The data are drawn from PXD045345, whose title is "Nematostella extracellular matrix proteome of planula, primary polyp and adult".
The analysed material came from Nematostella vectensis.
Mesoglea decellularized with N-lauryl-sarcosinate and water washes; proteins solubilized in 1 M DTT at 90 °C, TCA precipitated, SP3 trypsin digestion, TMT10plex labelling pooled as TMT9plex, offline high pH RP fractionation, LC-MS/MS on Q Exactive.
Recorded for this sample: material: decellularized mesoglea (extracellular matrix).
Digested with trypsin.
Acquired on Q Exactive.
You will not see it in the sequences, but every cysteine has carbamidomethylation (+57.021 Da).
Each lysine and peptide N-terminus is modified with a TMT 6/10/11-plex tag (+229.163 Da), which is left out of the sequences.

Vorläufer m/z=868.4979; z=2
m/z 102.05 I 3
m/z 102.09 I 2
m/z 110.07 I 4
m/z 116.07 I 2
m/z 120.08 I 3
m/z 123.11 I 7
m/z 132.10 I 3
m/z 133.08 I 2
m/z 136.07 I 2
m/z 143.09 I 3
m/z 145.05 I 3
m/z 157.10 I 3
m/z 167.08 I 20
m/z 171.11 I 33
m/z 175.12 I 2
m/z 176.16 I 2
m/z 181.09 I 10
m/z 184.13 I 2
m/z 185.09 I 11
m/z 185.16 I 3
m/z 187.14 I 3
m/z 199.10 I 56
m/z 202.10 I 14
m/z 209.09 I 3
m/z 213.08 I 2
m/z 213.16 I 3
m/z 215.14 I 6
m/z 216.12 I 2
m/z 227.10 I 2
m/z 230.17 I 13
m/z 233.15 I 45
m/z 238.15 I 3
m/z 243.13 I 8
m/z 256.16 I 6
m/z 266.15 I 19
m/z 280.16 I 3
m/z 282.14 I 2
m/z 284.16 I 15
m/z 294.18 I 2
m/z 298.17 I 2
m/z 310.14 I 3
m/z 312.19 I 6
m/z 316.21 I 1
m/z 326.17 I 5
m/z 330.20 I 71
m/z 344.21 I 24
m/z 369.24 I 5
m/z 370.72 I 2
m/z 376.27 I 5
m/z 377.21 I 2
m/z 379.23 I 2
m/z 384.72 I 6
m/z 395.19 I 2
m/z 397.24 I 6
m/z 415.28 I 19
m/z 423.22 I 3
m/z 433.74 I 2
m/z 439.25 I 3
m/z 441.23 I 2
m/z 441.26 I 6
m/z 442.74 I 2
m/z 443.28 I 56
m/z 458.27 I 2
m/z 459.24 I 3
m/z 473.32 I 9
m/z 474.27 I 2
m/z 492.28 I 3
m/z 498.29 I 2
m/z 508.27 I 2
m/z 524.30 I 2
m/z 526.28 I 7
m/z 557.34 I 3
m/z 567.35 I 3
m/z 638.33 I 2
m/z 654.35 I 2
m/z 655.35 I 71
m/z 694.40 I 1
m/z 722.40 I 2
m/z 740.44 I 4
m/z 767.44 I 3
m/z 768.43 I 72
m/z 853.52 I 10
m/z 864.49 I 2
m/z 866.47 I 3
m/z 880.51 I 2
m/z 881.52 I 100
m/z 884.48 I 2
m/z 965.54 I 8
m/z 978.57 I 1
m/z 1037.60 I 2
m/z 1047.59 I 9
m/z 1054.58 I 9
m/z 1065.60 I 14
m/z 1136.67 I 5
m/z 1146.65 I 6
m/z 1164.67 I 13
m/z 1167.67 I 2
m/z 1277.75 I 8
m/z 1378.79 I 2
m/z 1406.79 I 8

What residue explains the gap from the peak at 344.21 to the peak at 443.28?
The gap comes to 99.07. The residue that fits is valine (V), residue mass 99.07.

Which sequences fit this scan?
{"NVPDILPSVIEPTL": "fairly confident"}

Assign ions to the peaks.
[(102.05, "imm. E"), (132.10, "y1"), (157.10, "int(PS-CO)"), (167.08, "int(PS-H2O)"), (171.11, "int(PT-CO)"), (181.09, "int(PT-H2O)"), (185.09, "int(PS)"), (185.16, "int(VI-CO)"), (199.10, "int(PT)"), (209.09, "int(EP-H2O)"), (213.08, "int(PD)"), (213.16, "int(VI)"), (215.14, "y2-H2O"), (227.10, "int(EP)"), (230.17, "tag ion"), (233.15, "y2"), (243.13, "int(IE)"), (266.15, "int(PSV-H2O)"), (280.16, "int(LPS-H2O)"), (284.16, "int(PSV)"), (298.17, "int(LPS)"), (312.19, "y3-H2O"), (316.21, "a1"), (326.17, "int(PDI)"), (330.20, "y3"), (344.21, "b1"), (397.24, "int(LPSV)"), (415.28, "a2"), (439.25, "int(PDIL)"), (441.23, "y4-H2O"), (443.28, "b2"), (459.24, "y4"), (526.28, "int(PSVIE)"), (638.33, "b4-NH3"), (655.35, "b4"), (740.44, "a5"), (768.43, "b5"), (853.52, "a6"), (864.49, "b6-NH3"), (881.52, "b6"), (978.57, "b7"), (1037.60, "a8"), (1047.59, "b8-H2O"), (1065.60, "b8"), (1136.67, "a9"), (1146.65, "b9-H2O"), (1164.67, "b9"), (1277.75, "b10"), (1378.79, "a11"), (1406.79, "b11")]

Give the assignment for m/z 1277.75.
Identity of m/z 1277.75: b10 - the first 10 residues (NVPDILPSVI), charge 1+.

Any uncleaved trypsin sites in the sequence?
Zero missed sites.